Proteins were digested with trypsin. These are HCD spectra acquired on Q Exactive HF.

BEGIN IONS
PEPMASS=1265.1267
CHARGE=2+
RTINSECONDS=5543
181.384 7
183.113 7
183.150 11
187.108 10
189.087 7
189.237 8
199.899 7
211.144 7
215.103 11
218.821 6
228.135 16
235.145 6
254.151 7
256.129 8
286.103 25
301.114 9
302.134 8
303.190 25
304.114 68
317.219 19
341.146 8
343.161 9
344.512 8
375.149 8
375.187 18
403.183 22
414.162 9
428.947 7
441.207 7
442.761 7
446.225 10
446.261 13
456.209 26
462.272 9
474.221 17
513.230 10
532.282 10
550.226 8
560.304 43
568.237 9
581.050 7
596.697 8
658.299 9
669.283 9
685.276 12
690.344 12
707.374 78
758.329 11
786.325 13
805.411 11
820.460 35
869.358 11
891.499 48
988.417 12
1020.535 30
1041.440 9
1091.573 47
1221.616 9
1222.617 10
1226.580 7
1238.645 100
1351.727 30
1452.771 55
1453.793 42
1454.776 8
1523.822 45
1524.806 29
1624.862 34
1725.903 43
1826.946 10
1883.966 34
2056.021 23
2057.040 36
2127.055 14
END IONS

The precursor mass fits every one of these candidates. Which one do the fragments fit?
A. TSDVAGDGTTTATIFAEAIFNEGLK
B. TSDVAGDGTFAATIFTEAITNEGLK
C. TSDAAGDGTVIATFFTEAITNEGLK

Option A. Totals of matched b and y ions: 22 for A, 13 for B and 7 for C.

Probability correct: 99%
What each peak is: y11 = 1238.645, y6 = 707.374, b3 = 304.114, y13 = 1452.771, y8 = 891.499, y10 = 1091.573, y14 = 1523.822, y16 = 1725.903, y5 = 560.304, y20 13C = 2057.040, y7 = 820.460, y15 = 1624.862, y18 = 1883.966, y9 = 1020.535, y12 = 1351.727, b5-18 = 456.209, b3-18 = 286.103, y20 = 2056.021, b4 = 403.183, y3 = 317.219, a4 = 375.187, b5 = 474.221, int VAG = 228.135, y21 = 2127.055, y4 = 446.261, b9-18 = 786.325, b8-18 = 685.276, b11-18 = 988.417, y6-17 = 690.344, int DV = 215.103, y17 = 1826.946, a5 = 446.225, int DV-28 = 187.108, b6-18 = 513.230, y11-17 13C = 1222.617, y11-17 = 1221.616, int NEG = 301.114, int DVAG = 343.161, int SDV = 302.134, int DGTT = 375.149, b2 = 189.087